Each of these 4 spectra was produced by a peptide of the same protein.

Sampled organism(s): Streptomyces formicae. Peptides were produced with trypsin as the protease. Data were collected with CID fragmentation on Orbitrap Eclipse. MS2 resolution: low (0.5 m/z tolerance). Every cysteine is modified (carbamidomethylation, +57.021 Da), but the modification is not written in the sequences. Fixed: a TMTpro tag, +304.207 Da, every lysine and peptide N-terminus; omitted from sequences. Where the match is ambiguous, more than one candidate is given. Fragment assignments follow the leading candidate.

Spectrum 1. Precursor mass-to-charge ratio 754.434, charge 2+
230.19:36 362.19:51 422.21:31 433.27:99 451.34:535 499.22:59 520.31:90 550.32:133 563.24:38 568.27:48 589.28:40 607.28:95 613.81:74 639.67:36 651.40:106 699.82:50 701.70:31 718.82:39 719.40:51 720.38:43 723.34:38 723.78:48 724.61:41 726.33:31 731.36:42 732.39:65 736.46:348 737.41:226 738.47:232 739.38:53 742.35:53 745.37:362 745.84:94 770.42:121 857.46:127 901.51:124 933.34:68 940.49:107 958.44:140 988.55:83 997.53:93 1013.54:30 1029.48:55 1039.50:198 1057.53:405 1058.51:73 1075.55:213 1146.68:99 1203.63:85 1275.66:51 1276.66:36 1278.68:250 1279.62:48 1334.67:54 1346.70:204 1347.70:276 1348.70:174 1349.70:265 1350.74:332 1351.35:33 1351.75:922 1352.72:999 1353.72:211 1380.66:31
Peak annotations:
451.34 → y1
550.32 → y2
651.40 → y3
738.47 → y4
901.51 → y5
988.55 → y6
1075.55 → y7
1146.68 → y8
362.19 → b1
433.27 → b2
520.31 → b3
607.28 → b4
770.42 → b5
857.46 → b6
958.44 → b7
1057.53 → b8
589.28 → b4-H2O
940.49 → b7-H2O
1039.50 → b8-H2O
742.35 → a5
1029.48 → a8
745.37 → precursor-H2O++
739.38 → y4 isotope
Call: GASSYSTVK [0.99]

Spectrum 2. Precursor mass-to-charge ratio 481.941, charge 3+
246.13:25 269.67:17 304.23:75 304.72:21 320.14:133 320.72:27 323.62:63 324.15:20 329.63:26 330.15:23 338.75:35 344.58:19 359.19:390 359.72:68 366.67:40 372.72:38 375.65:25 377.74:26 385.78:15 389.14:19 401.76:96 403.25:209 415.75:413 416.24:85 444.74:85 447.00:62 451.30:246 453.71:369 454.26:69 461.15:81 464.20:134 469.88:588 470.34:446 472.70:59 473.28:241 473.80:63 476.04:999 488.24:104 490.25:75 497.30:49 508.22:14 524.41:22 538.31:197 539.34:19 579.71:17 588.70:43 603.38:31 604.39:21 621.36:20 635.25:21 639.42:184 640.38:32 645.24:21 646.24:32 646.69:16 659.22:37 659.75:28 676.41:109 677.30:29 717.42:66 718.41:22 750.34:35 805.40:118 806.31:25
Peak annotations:
451.30 → y1
538.31 → y2
639.42 → y3
320.14 → y3++
490.25 → b2
676.41 → b3
805.40 → b4
403.25 → b4++
453.71 → b5++
473.28 → b2-NH3
444.74 → b5-H2O++
488.24 → b6-H2O++
476.04 → precursor-H2O+++
539.34 → y2 isotope
640.38 → y3 isotope
677.30 → b3 isotope
806.31 → b4 isotope
Call: ANWETSK [0.99]

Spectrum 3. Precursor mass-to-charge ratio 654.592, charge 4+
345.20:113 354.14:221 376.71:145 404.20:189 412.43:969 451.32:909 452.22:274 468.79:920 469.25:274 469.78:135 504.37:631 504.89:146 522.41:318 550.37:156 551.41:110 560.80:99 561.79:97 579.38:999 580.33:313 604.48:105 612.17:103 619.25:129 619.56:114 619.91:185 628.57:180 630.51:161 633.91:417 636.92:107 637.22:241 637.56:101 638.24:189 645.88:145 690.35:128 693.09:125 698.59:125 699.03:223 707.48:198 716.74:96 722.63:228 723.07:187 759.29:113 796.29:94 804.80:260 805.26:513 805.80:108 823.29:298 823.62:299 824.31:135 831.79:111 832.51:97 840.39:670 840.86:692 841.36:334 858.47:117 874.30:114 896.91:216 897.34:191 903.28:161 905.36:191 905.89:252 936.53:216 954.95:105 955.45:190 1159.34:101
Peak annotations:
451.32 → y1
522.41 → y2
579.38 → y3
707.48 → y4
804.80 → y12++
840.39 → y13++
404.20 → b1
412.43 → b5++
936.53 → b6
619.25 → b9++
905.89 → b14++
955.45 → b15++
690.35 → y10++ or y4-NH3
452.22 → y1 isotope
580.33 → y3 isotope
Call: VYANAIADDQDEAEVQGAK [0.99]

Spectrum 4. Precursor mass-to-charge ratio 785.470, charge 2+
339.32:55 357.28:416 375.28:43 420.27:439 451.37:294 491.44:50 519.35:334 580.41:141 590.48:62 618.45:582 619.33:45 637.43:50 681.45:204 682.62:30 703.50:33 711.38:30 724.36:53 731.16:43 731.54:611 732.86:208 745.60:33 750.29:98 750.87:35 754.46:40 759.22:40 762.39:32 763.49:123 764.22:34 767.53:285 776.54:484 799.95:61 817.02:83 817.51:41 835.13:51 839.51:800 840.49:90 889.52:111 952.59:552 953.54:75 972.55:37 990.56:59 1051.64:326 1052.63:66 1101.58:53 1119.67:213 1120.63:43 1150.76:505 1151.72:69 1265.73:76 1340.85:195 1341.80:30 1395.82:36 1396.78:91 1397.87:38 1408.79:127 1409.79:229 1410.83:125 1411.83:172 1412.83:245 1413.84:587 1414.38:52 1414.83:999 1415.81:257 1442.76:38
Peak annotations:
451.37 → y1
580.41 → y2
681.45 → y3
839.51 → y5
952.59 → y6
1051.64 → y7
1150.76 → y8
420.27 → b1
519.35 → b2
618.45 → b3
731.54 → b4
889.52 → b6
990.56 → b7
1119.67 → b8
972.55 → b7-H2O
1101.58 → b8-H2O
491.44 → a2
590.48 → a3
703.50 → a4
776.54 → precursor-H2O++
619.33 → b3 isotope
682.62 → y3 isotope
840.49 → y5 isotope
953.54 → y6 isotope
1052.63 → y7 isotope
1120.63 → b8 isotope
1151.72 → y8 isotope
Call: DVVIGTTEK [0.99]

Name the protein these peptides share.
Calcium-binding protein (KY5_3621c, A0A291QAC4).

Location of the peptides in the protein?
DVVIGTTEK (62-70), VYANAIADDQDEAEVQGAK (147-165), ANWETSK (200-206), GASSYSTVK (223-231).

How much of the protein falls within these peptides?
Out of 276 residues, 44; that is 16%.